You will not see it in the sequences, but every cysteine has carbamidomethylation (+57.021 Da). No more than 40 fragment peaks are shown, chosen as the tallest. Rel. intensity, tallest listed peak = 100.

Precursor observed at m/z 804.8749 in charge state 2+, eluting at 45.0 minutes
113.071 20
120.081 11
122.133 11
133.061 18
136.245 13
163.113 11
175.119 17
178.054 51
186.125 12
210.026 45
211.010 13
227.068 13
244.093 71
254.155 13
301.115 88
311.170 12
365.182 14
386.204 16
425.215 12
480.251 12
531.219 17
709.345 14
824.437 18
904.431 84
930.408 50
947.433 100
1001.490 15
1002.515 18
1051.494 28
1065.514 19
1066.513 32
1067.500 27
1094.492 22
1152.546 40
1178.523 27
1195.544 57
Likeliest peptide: DQGITFPSGDMQR(cit)R 0.85
Formula: C66H105N21O24S | Precursor error: -0.6 ppm | Cleavages seen: 6 of 13 | Order not fixed by the main ion series: D1-Q2, P7-R13
Peak annotations: 120.081 = F immonium | 175.119 = y1+ | 227.068 = b2-NH3+ | 244.093 = b2+ | 301.115 = b3+ | 930.408 = y8-NH3+ | 947.433 = y8+ | 1094.492 = y9+ | 1178.523 = y10-NH3+ | 1195.544 = y10+

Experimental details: The proteins underwent trypsin digestion. Fragment spectra were generated by HCD and measured on Q Exactive.